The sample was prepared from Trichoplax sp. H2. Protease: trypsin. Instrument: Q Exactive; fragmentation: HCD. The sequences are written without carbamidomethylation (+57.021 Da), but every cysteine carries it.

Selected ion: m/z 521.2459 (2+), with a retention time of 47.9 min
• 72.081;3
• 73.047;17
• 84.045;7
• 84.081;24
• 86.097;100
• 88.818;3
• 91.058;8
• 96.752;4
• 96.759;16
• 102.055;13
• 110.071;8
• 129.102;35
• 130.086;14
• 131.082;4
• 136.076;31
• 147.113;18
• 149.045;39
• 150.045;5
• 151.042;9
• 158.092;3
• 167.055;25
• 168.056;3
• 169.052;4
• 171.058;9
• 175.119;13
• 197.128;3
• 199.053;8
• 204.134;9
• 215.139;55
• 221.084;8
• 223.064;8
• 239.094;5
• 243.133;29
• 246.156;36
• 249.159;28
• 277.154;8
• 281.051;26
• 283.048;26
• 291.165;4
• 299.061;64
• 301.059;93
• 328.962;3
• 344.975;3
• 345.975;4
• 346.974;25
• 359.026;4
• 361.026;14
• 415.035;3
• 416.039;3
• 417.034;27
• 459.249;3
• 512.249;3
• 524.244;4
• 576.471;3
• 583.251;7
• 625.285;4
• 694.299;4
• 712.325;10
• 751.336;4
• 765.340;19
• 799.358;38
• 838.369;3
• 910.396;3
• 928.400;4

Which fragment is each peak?
175.12 (y1 +R) | 246.16 (y2 +A) | 524.24 (y4 +YD) | 712.33 (y6 +ST) | 799.36 (y7 +S) | 928.40 (y8 +E) | 243.13 (b2 +LE) | 158.09 (y1-NH3) | 910.40 (y8-H2O) | 215.14 (a2) | 84.05 (imm E-H2O) | 86.10 (imm L/I) | 102.06 (imm E) | 136.08 (imm Y)

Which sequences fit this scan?
LESSTYDAR
Chance of being right: 99%

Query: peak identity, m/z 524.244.
At m/z 524.244 the ion is y4, which denotes the last 4 residues (YDAR), charge 1+.

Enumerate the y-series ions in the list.
y1, y2, y4, y6, y7 and y8.